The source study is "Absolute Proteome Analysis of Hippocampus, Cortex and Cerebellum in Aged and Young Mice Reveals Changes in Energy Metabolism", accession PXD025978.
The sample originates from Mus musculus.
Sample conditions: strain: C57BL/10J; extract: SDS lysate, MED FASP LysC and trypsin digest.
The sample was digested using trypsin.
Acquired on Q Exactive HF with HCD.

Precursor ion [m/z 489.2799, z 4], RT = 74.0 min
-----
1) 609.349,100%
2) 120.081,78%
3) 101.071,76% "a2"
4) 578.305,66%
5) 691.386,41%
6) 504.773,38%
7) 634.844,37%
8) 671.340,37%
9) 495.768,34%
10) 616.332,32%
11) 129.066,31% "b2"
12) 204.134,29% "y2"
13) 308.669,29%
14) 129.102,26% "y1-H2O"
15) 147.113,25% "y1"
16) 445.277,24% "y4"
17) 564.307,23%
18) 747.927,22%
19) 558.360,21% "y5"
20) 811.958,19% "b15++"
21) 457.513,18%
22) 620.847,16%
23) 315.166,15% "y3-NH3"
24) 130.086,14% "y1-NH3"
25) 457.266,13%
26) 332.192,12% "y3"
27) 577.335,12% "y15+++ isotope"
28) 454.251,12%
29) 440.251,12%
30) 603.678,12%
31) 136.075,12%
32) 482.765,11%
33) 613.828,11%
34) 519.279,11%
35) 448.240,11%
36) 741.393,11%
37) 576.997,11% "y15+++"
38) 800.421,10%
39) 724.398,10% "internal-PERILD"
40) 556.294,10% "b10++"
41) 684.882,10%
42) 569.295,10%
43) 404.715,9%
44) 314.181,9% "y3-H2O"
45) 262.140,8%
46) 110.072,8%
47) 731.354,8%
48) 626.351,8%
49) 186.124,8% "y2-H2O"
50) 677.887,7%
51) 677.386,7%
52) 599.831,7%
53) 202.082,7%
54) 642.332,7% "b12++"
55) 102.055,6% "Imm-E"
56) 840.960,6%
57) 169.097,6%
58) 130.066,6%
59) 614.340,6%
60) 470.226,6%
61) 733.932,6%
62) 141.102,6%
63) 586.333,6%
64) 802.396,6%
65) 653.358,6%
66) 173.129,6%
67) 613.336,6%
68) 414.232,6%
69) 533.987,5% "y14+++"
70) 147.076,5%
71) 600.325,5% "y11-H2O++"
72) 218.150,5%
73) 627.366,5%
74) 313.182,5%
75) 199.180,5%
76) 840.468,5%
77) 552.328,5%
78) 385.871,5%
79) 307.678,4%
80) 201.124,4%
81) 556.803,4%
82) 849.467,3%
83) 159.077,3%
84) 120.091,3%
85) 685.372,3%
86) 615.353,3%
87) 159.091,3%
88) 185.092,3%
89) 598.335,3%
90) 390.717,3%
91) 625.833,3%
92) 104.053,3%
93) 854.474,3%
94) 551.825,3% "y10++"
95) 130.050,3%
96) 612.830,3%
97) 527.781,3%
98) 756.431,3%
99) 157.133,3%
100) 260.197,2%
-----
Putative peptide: GAPERILDRCATILLQGK
Est. probability: 0.99
Mods: none | Molecular formula: C84H148N26O25S | Monoisotopic mass: 1953.0830 Da | Error: +3.8 ppm | Matched intensity: 28% | Cleavages seen: 11 of 17 | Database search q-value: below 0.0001 | Protein's organism: Mus musculus | Neutral mass: 1953.090 Da | Stretches of unproven order: G1-A2, R5-D8, R9-C10, A11-T12
Another precursor seems to contribute: RSRGFGFVTFADPASVDK/4 at m/z 490.01, with y2 262.14, y4 448.24, b4 457.27, y5 519.28, y6 616.33, y7 731.35, y8 802.40